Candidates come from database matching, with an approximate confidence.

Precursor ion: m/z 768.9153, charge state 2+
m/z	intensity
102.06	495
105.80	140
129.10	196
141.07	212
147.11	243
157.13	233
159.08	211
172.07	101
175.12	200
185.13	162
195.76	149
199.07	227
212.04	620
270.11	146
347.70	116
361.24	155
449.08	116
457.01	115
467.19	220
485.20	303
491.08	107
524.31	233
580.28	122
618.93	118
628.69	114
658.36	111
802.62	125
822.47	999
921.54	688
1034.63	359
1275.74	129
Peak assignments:
147.11,y1
361.24,y3
524.31,y4
822.47,y7
921.54,y8
1034.63,y9
159.08,b2
129.10,y1-H2O
141.07,b2-H2O
270.11,b3-H2O
485.20,b6-H2O
102.06,Imm-E
Call: ASEGGTIVAVQYTIK
Certainty: near certain
PTMs: none
Elemental formula: C68H113N17O23
Intensity explained: 57%
Source protein: Uncharacterized protein YxkC (yxkC, P94356)
Residues: 79-93
Precursor neutral mass: 1535.816 Da

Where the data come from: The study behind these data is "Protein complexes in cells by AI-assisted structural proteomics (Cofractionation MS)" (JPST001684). The biological material was derived from Bacillus subtilis subsp. subtilis str. 168. Proteolysis: trypsin. Measured on Q Exactive.